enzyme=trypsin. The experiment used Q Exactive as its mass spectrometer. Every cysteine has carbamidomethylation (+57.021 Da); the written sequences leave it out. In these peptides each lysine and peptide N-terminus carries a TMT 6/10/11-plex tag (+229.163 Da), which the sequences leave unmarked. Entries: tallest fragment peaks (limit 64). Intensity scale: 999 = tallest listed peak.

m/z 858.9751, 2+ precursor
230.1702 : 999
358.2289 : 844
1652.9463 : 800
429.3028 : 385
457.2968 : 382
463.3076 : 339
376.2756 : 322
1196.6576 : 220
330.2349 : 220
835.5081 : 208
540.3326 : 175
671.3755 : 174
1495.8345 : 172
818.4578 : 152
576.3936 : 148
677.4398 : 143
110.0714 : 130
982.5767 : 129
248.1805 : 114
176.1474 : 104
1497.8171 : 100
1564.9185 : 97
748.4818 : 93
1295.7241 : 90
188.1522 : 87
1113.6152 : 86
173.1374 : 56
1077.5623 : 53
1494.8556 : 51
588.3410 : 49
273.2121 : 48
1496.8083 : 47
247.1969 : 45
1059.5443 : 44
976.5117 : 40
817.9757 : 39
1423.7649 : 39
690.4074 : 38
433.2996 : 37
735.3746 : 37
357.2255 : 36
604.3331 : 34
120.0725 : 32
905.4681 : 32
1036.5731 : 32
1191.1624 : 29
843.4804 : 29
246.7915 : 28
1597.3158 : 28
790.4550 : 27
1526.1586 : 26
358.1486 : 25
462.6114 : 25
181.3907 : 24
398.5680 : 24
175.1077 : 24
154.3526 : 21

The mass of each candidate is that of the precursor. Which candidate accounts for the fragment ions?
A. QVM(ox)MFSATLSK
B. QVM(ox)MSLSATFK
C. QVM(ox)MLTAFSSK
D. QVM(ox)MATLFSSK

A. Series b and y, matched ions: 12 for A, 7 for B, 8 for C and 8 for D.

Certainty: 90%
Could also be: QVMM(ox)FSATLSK, 5%
Interpreted peaks for the first candidate: 230.1702 = whole tag | 330.2349 = a1 | 358.2289 = b1 | 376.2756 = y1 | 429.3028 = a2 | 457.2968 = b2 | 463.3076 = y2 | 540.3326 = b3-CH4SO | 576.3936 = y3 | 604.3331 = b3 | 671.3755 = b4-CH4SO | 677.4398 = y4 | 735.3746 = b4 | 748.4818 = y5 | 835.5081 = y6 | 976.5117 = b7-CH4SO | 982.5767 = y7 | 1077.5623 = b8-CH4SO | 1113.6152 = y8 | 1196.6576 = y9-CH4SO | 1295.7241 = y10-CH4SO